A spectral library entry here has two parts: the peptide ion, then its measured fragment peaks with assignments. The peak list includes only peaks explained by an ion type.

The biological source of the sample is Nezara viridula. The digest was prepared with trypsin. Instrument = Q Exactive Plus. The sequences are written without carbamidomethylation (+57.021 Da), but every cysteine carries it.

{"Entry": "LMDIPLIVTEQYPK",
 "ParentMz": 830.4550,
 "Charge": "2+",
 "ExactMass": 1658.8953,
 "peaks": [[136.076,0.022,"immonium Y"],[147.113,0.024,"y1"],[183.149,0.064,"internal-IP-CO"],[201.124,0.151,"internal-VT"],[211.144,0.106,"internal-IP"],[217.137,0.243,"a2"],[244.165,0.070,"y2"],[245.132,0.193,"b2"],[247.074,0.030,"internal-MD"],[324.228,0.068,"internal-IPL"],[360.158,0.989,"b3"],[407.232,0.026,"y3"],[423.294,0.059,"internal-PLIV"],[445.247,0.236,"a4"],[473.240,0.026,"b4"],[535.287,0.036,"y4"],[594.340,0.109,"y10^2"],[664.332,0.023,"y5"],[683.377,0.021,"b6"],[765.378,0.142,"y6"],[864.450,0.166,"y7"],[977.524,0.111,"y8"],[1090.614,0.057,"y9"],[1187.666,1.000,"y10"],[1415.780,0.034,"y12"]]}
ID confidence: near certain

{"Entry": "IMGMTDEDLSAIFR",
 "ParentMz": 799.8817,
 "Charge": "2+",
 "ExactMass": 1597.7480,
 "peaks": [[120.080,0.052,"immonium F"],[173.128,0.136,"internal-LS-CO"],[175.118,0.195,"y1"],[189.069,0.152,"internal-MG"],[201.123,0.219,"internal-LS"],[217.136,0.774,"a2"],[229.118,0.042,"internal-DL"],[245.131,0.249,"b2"],[302.153,0.662,"b3"],[322.186,0.171,"y2"],[435.273,0.063,"y3"],[506.309,0.074,"y4"],[593.342,0.318,"y5"],[668.811,0.078,"y12-H2O^2"],[706.428,0.266,"y6"],[821.445,0.300,"y7"],[950.487,0.381,"y8"],[1065.520,0.493,"y9"],[1166.567,0.755,"y10"],[1297.603,0.073,"y11"],[1354.629,1.000,"y12"],[1485.650,0.069,"y13"]]}
ID confidence: near certain

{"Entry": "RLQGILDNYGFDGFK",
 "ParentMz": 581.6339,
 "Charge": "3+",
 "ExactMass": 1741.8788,
 "peaks": [[120.081,0.212,"immonium F"],[129.102,0.108,"y1-H2O"],[130.086,0.036,"y1-NH3"],[136.076,0.687,"immonium Y"],[147.113,0.151,"y1"],[177.101,0.030,"internal-GF-CO"],[199.629,0.026,"b3^2"],[205.097,0.019,"internal-GF"],[228.140,0.024,"b4^2"],[229.118,0.139,"internal-LD"],[230.077,0.082,"internal-DN"],[270.192,0.059,"b2"],[284.682,0.033,"b5^2"],[294.179,0.069,"y2"],[320.123,0.036,"internal-GFD"],[343.161,0.064,"internal-LDN"],[351.202,0.332,"y3"],[370.256,0.023,"a3"],[377.143,0.023,"internal-GFDG"],[398.249,0.127,"b3"],[427.278,0.069,"a4"],[448.215,0.021,"y4-H2O"],[455.272,0.627,"b4"],[466.230,0.168,"y4"],[537.289,0.081,"b9^2"],[540.360,0.361,"a5"],[551.330,0.022,"b5-NH3"],[568.355,1.000,"b5"],[613.296,0.166,"y5"],[653.446,0.086,"a6"],[670.319,0.899,"y6"],[681.439,0.294,"b6"],[796.466,0.424,"b7"],[833.379,0.213,"y7"],[892.497,0.033,"b8-H2O"],[910.510,0.409,"b8"],[930.406,0.081,"y8-NH3"],[947.418,0.140,"y8"],[1045.425,0.257,"y9-NH3"],[1062.446,0.130,"y9"],[1158.510,0.092,"y10-NH3"]]}
ID confidence: near certain